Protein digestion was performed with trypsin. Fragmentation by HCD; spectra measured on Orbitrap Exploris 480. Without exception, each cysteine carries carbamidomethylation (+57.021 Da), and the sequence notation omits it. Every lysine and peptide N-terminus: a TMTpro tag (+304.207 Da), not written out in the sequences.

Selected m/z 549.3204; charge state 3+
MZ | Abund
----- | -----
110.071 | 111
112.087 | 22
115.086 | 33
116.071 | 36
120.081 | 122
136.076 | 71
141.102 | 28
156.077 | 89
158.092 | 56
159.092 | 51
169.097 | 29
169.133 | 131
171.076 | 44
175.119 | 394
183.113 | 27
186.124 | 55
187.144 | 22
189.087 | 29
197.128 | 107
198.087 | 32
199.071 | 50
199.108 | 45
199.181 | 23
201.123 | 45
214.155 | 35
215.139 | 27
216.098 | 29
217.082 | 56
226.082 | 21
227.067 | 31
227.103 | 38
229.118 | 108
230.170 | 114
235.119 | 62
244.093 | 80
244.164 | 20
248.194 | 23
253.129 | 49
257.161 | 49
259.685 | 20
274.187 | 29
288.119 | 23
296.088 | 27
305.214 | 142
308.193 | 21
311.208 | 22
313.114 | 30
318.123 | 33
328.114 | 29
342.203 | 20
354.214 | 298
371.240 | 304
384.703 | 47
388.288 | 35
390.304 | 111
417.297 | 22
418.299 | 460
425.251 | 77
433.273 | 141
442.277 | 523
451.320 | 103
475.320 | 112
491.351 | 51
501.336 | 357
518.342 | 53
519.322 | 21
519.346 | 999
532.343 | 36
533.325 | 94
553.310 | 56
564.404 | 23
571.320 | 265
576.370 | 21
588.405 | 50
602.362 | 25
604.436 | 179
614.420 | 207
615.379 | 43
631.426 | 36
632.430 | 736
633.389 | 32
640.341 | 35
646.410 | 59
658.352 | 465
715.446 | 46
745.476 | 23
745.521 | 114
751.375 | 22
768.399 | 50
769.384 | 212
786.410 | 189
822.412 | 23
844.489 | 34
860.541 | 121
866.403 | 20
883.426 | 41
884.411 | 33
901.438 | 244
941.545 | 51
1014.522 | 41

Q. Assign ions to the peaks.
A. 175.119 is y1; 274.187 is y2; 371.240 is y3; 186.124 is y3^2; 442.277 is y4; 571.320 is y5; 658.352 is y6; 786.410 is y7; 901.438 is y8; 1014.522 is y9; 418.299 is b1; 519.346 is b2; 632.430 is b3; 745.521 is b4; 860.541 is b5; 158.092 is y1-17; 257.161 is y2-17; 354.214 is y3-17; 425.251 is y4-17; 553.310 is y5-18; 640.341 is y6-18; 768.399 is y7-18; 769.384 is y7-17; 384.703 is y7-18^2; 883.426 is y8-18; 884.411 is y8-17; 501.336 is b2-18; 614.420 is b3-18; 390.304 is a1; 491.351 is a2; 604.436 is a3; 141.102 is int(AP-28); 169.097 is int(AP); 169.133 is int(PV-28); 187.144 is int(TI-28); 189.087 is int(SE-28); 197.128 is int(PV); 198.087 is int(QS-18); 199.071 is int(SE-18); 201.123 is int(LD-28); 215.139 is int(TI); 216.098 is int(QS); 217.082 is int(SE); 229.118 is int(LD); 244.093 is int(DQ); 288.119 is int(SEA); 342.203 is int(ILD); 112.087 is imm R-17; 305.214 is intact tag

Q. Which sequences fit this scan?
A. LTILDQSEAPVR, near certain

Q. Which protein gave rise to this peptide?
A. TNF receptor-associated factor 6 (TRAF6, Q9Y4K3), residues 432 to 443.

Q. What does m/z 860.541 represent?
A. m/z 860.541, ion b5, the first 5 residues (LTILD), charge 1+.

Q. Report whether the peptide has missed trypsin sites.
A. No.

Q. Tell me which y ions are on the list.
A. y1, y2, y3, y4, y5, y6, y7, y8 and y9.